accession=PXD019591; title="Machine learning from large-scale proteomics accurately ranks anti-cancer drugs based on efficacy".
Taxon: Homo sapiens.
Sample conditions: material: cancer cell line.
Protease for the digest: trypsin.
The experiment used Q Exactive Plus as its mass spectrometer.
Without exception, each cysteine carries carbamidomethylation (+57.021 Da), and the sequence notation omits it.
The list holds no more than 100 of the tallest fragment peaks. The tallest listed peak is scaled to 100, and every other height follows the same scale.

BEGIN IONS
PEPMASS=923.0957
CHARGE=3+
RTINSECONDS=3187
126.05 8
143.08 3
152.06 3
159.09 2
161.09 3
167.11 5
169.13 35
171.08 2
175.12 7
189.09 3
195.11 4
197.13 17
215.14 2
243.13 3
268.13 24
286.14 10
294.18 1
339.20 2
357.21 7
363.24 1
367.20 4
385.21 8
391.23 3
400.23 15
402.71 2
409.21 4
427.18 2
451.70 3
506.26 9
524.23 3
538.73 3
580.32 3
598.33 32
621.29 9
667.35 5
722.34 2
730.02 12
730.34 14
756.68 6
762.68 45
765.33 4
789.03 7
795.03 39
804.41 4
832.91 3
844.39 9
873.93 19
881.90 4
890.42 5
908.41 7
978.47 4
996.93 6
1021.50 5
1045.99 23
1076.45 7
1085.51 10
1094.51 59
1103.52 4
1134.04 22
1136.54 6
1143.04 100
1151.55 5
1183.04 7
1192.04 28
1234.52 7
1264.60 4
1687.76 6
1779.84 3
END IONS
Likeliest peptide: STPVPPPVDDTWLQSASSHS[+79.9663]PTPQR
Probability: 98%
Modifications: phosphorylation on S20; Molecular formula: C117H180N33O43P; Error: +0.1 ppm; Observed mass: 2766.265 Da; Cleavage: one end was not made by the enzyme; Order not fixed by the main ion series: S1-T2, P5-V8, T11-Q14, S15-A16, P21-T22, P23-Q24
Fragment matches: 1143.04 [y21-H3PO4^2]; 169.13 [int. PV-CO]; 598.33 [y5]; 1192.04 [y21^2]; 268.13 [b3-H2O]; 1045.99 [y19-H3PO4^2]; 197.13 [int. PV]; 400.23 [y3]; 286.14 [b3]; 621.29 [int. PPPVDD]; 506.26 [int. PPPVD]; 385.21 [b4]; 1183.04 [y21-H2O^2]; 357.21 [a4]; 1234.52 [y11]; 175.12 [y1]; 1076.45 [y9]; 1136.54 [y11-H3PO4]; 996.93 [y17^2]; 667.35 [y6-H3PO4]; 978.47 [y9-H3PO4]; 409.21 [int. PPVD]; 1264.60 [y12-H3PO4]; 195.11 [int. PP]; 765.33 [y6]; 881.90 [y15^2]; 804.41 [y7-H3PO4]; 367.20 [b4-H2O]; 524.23 [int. PPVDD]; 189.09 [b2]; 161.09 [a2]; 832.91 [y15-H3PO4^2]; 451.70 [y7^2]; 1779.84 [y16-H3PO4]; 391.23 [int. PVPP]; 538.73 [y9^2]; 580.32 [y5-H2O]; 171.08 [b2-H2O]; 427.18 [int. PVDD]; 402.71 [y7-H3PO4^2]; 159.09 [immonium W]; 294.18 [int. PVP]